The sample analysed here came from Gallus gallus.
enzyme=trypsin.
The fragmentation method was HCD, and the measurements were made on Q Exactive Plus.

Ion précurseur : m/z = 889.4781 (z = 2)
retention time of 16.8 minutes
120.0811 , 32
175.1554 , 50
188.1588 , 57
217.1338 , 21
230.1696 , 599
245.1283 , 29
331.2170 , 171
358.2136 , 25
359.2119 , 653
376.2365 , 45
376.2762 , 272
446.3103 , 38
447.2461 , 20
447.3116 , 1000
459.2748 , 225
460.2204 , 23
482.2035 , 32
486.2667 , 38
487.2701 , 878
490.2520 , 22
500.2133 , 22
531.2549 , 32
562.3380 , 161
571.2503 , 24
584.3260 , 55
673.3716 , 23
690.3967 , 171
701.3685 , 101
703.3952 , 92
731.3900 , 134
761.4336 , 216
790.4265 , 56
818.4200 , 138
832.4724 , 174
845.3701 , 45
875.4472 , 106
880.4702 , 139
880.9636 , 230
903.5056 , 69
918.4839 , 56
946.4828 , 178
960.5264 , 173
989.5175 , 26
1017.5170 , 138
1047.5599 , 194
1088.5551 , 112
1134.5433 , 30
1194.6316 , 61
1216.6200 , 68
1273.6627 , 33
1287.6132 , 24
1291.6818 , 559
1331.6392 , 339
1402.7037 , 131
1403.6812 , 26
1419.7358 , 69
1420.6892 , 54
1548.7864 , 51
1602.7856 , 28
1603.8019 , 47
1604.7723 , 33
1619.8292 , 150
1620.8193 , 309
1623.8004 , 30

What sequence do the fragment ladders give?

Taking the precursor at m/z 889.4781 with its charge of 2+, we get a neutral mass of 1776.942 Da.

y series, read from the C-terminus, starting from water plus a proton (19.018):
y1 376.2762: +357.2584 = K(+229.16)
y2 447.3116: +71.0354 = A
y3 562.3380: +115.0264 = D
y4 690.3967: +128.0587 = Q
y5 761.4336: +71.0369 = A
y6 832.4724: +71.0388 = A
y7 903.5056: +71.0332 = A
y8 960.5264: +57.0208 = G
y9 1047.5599: +87.0335 = S
y10 1194.6316: +147.0717 = F
y11 1291.6818: +97.0502 = P
y12 1419.7358: +128.0540 = Q
Between the last y ion and the whole peptide (MH+): 358.21 = E with the terminal +229.16

b-ion series, N-terminus onward, starting at 1.007 (a proton):
b1 359.2119: +358.2046 = E with the terminal +229.16
b2 487.2701: +128.0582 = Q
b3 584.3260: +97.0559 = P
b4 731.3900: +147.0640 = F
b5 818.4200: +87.0300 = S
b6 875.4472: +57.0272 = G
b7 946.4828: +71.0356 = A
b8 1017.5170: +71.0342 = A
b9 1088.5551: +71.0381 = A
b10 1216.6200: +128.0649 = Q
b11 1331.6392: +115.0192 = D
From the last b ion up to MH+ less water: 428.30 = perhaps A + K(+229.16) (order unknown)

The peptide matched here is [+229.1629]-EQPFSGAAAQDAK[+229.1629]; its mass is calculated as 1776.941 Da.

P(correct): 99%
Peak assignments: 376.2762 is y1, 447.3116 is y2, 562.3380 is y3, 690.3967 is y4, 761.4336 is y5, 832.4724 is y6, 903.5056 is y7, 960.5264 is y8, 1047.5599 is y9, 1194.6316 is y10, 1291.6818 is y11, 1419.7358 is y12, 359.2119 is b1, 487.2701 is b2, 584.3260 is b3, 731.3900 is b4, 818.4200 is b5, 875.4472 is b6, 946.4828 is b7, 1017.5170 is b8, 1088.5551 is b9, 1216.6200 is b10, 1331.6392 is b11, 673.3716 is y4-NH3, 1273.6627 is y11-H2O, 701.3685 is y12-H2O++, 331.2170 is a1, 459.2748 is a2, 703.3952 is a4, 790.4265 is a5, 918.4839 is a7, 989.5175 is a8, 880.4702 is prec-H2O++, 880.9636 is prec-NH3++, 217.1338 is int PF-CO, 245.1283 is int PF, 460.2204 is int QPFS, 531.2549 is int PFSGAA, 120.0811 is immonium F, 230.1696 is intact tag